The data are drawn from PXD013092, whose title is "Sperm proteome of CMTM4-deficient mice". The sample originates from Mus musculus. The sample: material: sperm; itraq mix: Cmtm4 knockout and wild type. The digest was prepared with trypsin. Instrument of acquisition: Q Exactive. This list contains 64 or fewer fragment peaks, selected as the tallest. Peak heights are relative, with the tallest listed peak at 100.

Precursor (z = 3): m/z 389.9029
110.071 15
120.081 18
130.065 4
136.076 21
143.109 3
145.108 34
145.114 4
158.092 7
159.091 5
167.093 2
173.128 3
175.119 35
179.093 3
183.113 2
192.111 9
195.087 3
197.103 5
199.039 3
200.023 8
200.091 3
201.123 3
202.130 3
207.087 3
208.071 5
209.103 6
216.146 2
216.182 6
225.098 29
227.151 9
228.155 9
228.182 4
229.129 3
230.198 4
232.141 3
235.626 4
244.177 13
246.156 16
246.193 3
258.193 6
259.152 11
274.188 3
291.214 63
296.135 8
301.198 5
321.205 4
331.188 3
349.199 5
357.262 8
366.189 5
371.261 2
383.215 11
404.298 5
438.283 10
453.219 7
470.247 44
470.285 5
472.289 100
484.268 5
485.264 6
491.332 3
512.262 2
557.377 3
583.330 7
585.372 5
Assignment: [+144.1021]-VLDIISHAR
Est. probability: 0.99
Competing matches: none
PTMs: an iTRAQ 4-plex tag on the N-terminus
Theoretical neutral mass: 1166.6893 Da
Precursor error: -2.1 ppm
Matched intensity: 60%
Bonds covered: 8 of 8
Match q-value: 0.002
Protein's organism: Mus musculus
Observed mass: 1166.687 Da
Ions assigned:
110.071 15 Imm-H
120.081 18 ?
130.065 4 ?
136.076 21 ?
143.109 3 ?
145.108 34 tag ion
145.114 4 ?
158.092 7 y(1)-NH3
159.091 5 ?
167.093 2 ?
173.128 3 IS-CO internal
175.119 35 y(1)
179.093 3 ?
183.113 2 IS-H2O internal
192.111 9 y(3)^2+
195.087 3 ?
197.103 5 SH-CO internal
199.039 3 ?
200.023 8 ?
200.091 3 ?
201.123 3 IS internal
202.130 3 ?
207.087 3 SH-H2O internal
208.071 5 ?
209.103 6 HA internal
216.146 2 ?
216.182 6 a(1)
225.098 29 SH internal
227.151 9 ?
228.155 9 ?
228.182 4 ?
229.129 3 y(2)-NH3
230.198 4 ?
232.141 3 ?
235.626 4 y(4)^2+
244.177 13 b(1)
246.156 16 y(2)
246.193 3 ?
258.193 6 ?
259.152 11 ?
274.188 3 ?
291.214 63 ?
296.135 8 SHA internal
301.198 5 ?
321.205 4 ?
331.188 3 ?
349.199 5 ?
357.262 8 b(2)
366.189 5 y(3)-NH3
371.261 2 ?
383.215 11 y(3)
404.298 5 ?
438.283 10 ?
453.219 7 y(4)-NH3
470.247 44 y(4)
470.285 5 ?
472.289 100 b(3)
484.268 5 ?
485.264 6 ?
491.332 3 ?
512.262 2 ?
557.377 3 a(4)
583.330 7 y(5)
585.372 5 b(4)